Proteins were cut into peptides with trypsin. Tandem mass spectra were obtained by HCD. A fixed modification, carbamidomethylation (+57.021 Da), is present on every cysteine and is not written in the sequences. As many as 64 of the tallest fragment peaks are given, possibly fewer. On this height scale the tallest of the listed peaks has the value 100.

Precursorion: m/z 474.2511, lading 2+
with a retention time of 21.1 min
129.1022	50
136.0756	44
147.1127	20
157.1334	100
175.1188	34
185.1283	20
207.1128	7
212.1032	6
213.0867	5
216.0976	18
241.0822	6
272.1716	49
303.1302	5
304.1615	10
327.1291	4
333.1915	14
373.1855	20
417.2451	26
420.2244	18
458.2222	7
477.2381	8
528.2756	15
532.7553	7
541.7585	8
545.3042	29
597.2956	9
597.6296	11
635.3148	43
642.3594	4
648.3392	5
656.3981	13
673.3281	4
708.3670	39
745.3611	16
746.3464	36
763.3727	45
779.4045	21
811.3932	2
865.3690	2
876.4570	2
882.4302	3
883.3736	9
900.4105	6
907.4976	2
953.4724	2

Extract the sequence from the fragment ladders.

Precursor: m/z 474.2511; charge: 2+; neutral mass: 946.488 Da.

Beginning at water plus a proton (19.018), read the y ions from the C-terminus:
y1 147.1127: +128.0949 = K
y2 333.1915: +186.0788 = W
y3 420.2244: +87.0329 = S
y5 635.3148: +215.0904 = a gap, perhaps N + T, or Q + S
y6 763.3727: +128.0579 = Q
y7 876.4570: +113.0843 = L/I
From the end of the y ladder to the whole peptide (MH+): 71.04 = A

Series: b; read from: N-terminus; start: a proton (1.007):
b2 185.1283: +184.1210 = a gap, perhaps A + L/I
b ion 528.2756: +343.1473 = residues not identified by this step
Final b -> MH+ less water: 401.21 = residues not identified by this step

From these steps alone: ALQ[215.0904]SWK. I and L are not distinguished.

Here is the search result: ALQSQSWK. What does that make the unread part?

215.0904 Da is SQ, whose residues add up to 215.091.
Total: 946.487 Da calculated, 946.488 Da from the precursor.

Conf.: high, 99%
Fragment matches: 129.1022 (y(1)-H2O) | 147.1127 (y(1)) | 157.1334 (a(2)) | 185.1283 (b(2)) | 216.0976 (QS internal) | 303.1302 (SQS internal) | 333.1915 (y(2)) | 373.1855 (y(6)-H2O^2) | 420.2244 (y(3)) | 528.2756 (b(5)) | 597.2956 (b(6)-H2O) | 635.3148 (y(5)) | 745.3611 (y(6)-H2O) | 746.3464 (y(6)-NH3) | 763.3727 (y(6)) | 876.4570 (y(7))